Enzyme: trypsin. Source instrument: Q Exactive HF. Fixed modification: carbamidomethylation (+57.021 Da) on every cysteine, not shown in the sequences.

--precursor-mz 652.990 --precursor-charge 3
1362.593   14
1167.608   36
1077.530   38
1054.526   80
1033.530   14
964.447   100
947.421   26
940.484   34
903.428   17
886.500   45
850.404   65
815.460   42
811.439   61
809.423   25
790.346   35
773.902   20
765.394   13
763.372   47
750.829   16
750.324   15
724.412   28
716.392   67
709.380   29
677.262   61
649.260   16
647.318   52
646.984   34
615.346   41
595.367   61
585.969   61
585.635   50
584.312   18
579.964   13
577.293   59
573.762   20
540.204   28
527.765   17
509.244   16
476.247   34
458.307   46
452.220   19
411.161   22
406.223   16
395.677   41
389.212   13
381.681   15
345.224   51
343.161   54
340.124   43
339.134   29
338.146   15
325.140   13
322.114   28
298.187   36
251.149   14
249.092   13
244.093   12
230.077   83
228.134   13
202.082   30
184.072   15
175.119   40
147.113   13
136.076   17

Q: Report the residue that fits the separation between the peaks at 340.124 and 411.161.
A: Gap 71.037: alanine (A), residue mass 71.037.

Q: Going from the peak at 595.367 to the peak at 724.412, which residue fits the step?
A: The interval measures 129.045 and matches glutamate (E), residue mass 129.043.

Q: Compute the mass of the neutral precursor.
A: A neutral mass of 1955.948 Da follows from (m/z − 1.00728) × 3.

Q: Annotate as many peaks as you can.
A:
  175.119 y1
  228.134 internal-LN
  244.093 internal-NE
  251.149 internal-HL
  298.187 y5 2+
  322.114 b3-H2O
  338.146 internal-HAE
  339.134 b6 2+
  340.124 b3
  345.224 y3
  395.677 b7 2+
  406.223 y7 2+
  411.161 b4
  452.220 b8 2+
  458.307 y4
  509.244 b9 2+
  527.765 y9 2+
  540.204 b5
  573.762 b10 2+
  584.312 y10 2+
  585.635 y15 3+
  585.969 y15 3+ M+1
  595.367 y5
  646.984 precursor-H2O 3+
  647.318 precursor-NH3 3+
  677.262 b6
  709.380 y12 2+
  724.412 y6
  750.324 b13 2+
  750.829 b13 2+ M+1
  765.394 y13-NH3 2+
  773.902 y13 2+
  790.346 b7
  809.423 y14 2+
  811.439 y7
  903.428 b8
  940.484 y8
  1054.526 y9
  1167.608 y10
  1362.593 b12

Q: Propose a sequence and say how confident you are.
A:
  SDHAEHLLNESEHIAVR (confident)
Looks chimeric with: NDLNSWTSNQK (2+), giving y1 147.113, b2 230.077, b3 343.161, y3 389.212, y4 476.247, y5 577.293, y6 763.372, y7 850.404, y8 964.447, y9 1077.530